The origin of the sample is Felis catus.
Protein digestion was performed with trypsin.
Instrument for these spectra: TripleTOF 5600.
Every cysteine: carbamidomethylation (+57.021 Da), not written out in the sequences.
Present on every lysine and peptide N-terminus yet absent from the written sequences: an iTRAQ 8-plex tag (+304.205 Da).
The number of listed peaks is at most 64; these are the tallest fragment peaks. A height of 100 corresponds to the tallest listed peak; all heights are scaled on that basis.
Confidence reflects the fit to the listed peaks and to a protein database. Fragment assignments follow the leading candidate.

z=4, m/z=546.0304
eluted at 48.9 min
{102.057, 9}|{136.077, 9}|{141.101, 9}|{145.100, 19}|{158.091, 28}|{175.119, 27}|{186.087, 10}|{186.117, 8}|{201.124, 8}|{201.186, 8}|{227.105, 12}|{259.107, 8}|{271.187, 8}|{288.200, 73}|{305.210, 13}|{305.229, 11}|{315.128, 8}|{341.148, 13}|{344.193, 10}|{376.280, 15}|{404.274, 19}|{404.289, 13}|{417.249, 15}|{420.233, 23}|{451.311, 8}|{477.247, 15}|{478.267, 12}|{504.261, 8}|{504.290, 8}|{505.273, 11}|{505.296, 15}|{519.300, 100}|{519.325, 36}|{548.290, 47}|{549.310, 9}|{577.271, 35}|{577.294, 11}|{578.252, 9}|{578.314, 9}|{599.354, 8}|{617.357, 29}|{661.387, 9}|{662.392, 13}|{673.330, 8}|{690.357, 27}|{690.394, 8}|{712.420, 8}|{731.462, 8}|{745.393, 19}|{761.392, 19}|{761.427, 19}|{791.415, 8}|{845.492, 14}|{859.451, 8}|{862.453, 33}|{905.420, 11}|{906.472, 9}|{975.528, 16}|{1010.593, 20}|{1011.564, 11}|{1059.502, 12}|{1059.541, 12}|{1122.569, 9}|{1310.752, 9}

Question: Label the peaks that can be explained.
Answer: 175.12 [y(1)+ +R] | 288.20 [y(2)+ +L] | 417.25 [y(3)+ +E] | 577.27 [y(4)+ +C] | 690.36 [y(5)+ +L] | 761.39 [y(6)+ +A] | 862.45 [y(7)+ +T] | 975.53 [y(8)+ +I] | 1122.57 [y(9)+ +F] | 404.27 [b(1)+ +V] | 519.30 [b(2)+ +D] | 745.39 [b(4)+ +PE] | 859.45 [b(5)+ +N] | 1059.54 [b(7)+ +AE] | 158.09 [y(1)-NH3+] | 673.33 [y(5)-NH3+] | 376.28 [a(1)+] | 186.09 [internal NA] | 315.13 [internal ENA] | 305.21 [whole tag]

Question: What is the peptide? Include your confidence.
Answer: VDPENAEFITALCELR [99%]